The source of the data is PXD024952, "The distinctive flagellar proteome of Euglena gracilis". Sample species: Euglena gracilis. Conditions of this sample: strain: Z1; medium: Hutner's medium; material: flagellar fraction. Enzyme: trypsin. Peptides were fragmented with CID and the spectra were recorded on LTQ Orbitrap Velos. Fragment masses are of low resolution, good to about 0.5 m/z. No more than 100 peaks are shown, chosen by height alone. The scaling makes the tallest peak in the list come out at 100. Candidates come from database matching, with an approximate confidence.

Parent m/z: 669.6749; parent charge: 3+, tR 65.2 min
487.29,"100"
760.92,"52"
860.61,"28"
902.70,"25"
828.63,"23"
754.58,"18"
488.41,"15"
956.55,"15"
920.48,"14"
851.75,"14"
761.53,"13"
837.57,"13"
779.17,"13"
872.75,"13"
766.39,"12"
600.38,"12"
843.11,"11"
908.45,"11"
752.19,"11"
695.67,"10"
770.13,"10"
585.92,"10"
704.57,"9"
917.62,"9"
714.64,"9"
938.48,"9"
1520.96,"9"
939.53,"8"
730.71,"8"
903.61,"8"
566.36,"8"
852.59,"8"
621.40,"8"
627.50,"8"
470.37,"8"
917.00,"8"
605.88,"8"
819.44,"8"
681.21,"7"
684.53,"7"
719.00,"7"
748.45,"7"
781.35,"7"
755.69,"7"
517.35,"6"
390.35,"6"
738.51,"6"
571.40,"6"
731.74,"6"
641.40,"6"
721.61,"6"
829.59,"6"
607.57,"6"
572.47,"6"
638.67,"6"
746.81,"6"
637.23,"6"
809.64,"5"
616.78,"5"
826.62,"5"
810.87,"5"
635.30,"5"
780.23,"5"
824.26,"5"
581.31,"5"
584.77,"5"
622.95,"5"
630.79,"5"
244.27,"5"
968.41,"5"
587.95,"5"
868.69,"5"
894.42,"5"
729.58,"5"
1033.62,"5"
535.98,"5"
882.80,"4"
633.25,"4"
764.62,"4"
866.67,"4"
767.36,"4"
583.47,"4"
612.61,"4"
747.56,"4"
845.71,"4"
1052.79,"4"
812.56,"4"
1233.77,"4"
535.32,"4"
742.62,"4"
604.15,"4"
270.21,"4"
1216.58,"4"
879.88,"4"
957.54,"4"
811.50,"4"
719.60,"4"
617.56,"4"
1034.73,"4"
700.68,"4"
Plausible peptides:
  SSIYDSLATLQNNLPGE[Carbamidomethyl]K (65%)
  SSIYDSLATLQNNLPGEK[Carbamidomethyl] (5%)
The peaks do not settle the modification site.
Measured neutral mass: 2006.003 Da
Peak annotations (top candidate): b3-H2O at 270.21; y3 at 390.35; y4 at 487.29; y4 iso1 at 488.41; y9++ at 535.32; b5 at 566.36; y10++ at 585.92; y5 at 600.38; y11++ at 621.40; b6-H2O at 635.30; b13-H2O++ at 695.67; b13++ at 704.57; y6 at 714.64; y13++ at 721.61; b7-H2O at 748.45; b14-H2O++ at 752.19; b14++ at 760.92; b7 at 766.39; b7 iso1 at 767.36; y14-H2O++ at 770.13; y14++ at 779.17; y7-NH3 at 811.50; b8-H2O at 819.44; y7 at 828.63; y7 iso1 at 829.59; b8 at 837.57; y15++ at 860.61; y16++ at 917.00; b9-H2O at 920.48; b9 at 938.48; y8 at 956.55; y8 iso1 at 957.54; b10-H2O at 1033.62; b10-H2O iso1 at 1034.73; b14 at 1520.96